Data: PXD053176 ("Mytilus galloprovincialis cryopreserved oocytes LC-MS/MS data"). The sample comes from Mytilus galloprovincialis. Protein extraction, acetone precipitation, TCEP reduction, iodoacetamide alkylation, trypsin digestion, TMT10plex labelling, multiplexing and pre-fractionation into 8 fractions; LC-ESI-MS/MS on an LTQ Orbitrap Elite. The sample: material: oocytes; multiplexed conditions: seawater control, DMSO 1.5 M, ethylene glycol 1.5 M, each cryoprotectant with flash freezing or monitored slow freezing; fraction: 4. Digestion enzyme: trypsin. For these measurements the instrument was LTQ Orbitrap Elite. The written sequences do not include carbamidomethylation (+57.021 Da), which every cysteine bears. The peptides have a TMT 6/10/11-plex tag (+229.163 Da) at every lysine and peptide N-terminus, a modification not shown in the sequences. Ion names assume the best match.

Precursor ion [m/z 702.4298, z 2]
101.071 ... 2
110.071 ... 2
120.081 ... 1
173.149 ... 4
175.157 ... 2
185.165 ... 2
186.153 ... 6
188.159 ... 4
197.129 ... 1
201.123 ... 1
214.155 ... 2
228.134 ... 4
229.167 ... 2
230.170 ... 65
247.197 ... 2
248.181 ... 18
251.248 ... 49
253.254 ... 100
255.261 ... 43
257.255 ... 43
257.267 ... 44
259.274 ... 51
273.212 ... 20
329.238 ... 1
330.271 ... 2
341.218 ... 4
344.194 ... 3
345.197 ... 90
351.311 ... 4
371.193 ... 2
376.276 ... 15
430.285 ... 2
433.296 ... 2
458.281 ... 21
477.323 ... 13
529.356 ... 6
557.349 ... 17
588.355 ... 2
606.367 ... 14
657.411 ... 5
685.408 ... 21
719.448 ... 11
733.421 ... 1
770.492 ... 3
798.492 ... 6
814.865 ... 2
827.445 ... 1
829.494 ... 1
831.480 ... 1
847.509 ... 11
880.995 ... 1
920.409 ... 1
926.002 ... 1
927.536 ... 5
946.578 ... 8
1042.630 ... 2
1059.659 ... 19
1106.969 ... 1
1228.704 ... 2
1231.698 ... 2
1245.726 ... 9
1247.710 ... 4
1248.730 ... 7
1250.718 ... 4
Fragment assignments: Q immonium 101.07; cleaved tag 230.17; int(LVQ) 341.22; b1 345.20; int(QIE) 371.19; y1 376.28; a2 430.29; b2 458.28; y2 477.32; a3 529.36; b3 557.35; y3-H2O 588.36; y3 606.37; a4 657.41; b4 685.41; y4 719.45; a5 770.49; b5 798.49; y5-H2O 829.49; y5 847.51; b6 927.54; y6 946.58; y7-NH3 1042.63; y7 1059.66
Candidate: N(deam)LVQIETK - 0.99
Theoretical neutral mass: 1402.8437 Da; Mass error: +0.9 ppm; Cleavages seen: 7 of 7; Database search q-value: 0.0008; Protein match: Nucleophosmin 1 (MGAL_10B087379, A0A8B6CK33); Observed mass: 1402.845 Da; Residues the ladder does not order: none